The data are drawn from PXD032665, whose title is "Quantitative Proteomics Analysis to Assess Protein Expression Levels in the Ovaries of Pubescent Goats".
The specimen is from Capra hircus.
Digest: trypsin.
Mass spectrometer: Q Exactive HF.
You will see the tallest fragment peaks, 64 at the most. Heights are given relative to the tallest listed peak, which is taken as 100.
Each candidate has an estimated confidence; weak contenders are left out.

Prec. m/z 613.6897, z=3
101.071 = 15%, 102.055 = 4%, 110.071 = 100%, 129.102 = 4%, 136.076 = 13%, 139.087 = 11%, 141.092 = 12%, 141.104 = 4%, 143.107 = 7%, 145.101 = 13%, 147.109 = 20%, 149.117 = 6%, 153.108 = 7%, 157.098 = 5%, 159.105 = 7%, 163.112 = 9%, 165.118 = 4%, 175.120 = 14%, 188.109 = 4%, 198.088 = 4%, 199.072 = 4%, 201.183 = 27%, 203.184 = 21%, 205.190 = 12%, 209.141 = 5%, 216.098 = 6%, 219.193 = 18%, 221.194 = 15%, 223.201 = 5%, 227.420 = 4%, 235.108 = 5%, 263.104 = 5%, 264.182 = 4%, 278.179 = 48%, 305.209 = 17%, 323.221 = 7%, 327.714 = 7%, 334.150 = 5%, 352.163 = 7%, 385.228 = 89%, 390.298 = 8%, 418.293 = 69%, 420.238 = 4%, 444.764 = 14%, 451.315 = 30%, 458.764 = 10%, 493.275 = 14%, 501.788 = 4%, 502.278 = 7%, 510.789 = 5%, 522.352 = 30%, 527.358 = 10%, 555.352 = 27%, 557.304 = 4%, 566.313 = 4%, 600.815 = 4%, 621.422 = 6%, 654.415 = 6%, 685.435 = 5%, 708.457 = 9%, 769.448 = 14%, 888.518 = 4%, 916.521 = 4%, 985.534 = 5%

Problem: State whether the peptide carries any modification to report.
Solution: Yes, an iTRAQ 8-plex tag on the N-terminus and an iTRAQ 8-plex tag on K11.

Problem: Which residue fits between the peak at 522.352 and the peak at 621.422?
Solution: For a gap of 99.070, the match is valine (V), with residue mass 99.068.

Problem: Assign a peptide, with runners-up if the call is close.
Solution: [iTRAQ8plex]-IHVDFSQSVAK[iTRAQ8plex]
P(correct): 99%

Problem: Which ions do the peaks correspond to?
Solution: 101.071 immonium Q, 110.071 immonium H, 198.088 SQ-H2O internal, 216.098 SQ internal, 235.108 FS internal, 263.104 DF internal, 278.179 b2^2+, 327.714 b3^2+, 352.163 HVD internal, 385.228 b4^2+, 390.298 a1, 418.293 b1, 451.315 y1, 458.764 b5^2+, 493.275 b6-H2O^2+, 502.278 b6^2+, 522.352 y2, 527.358 a2, 555.352 b2, 557.304 b7-H2O^2+, 566.313 b7^2+, 600.815 b8-H2O^2+, 621.422 y3, 654.415 b3, 708.457 y4, 769.448 b4, 888.518 a5, 916.521 b5, 985.534 b6-H2O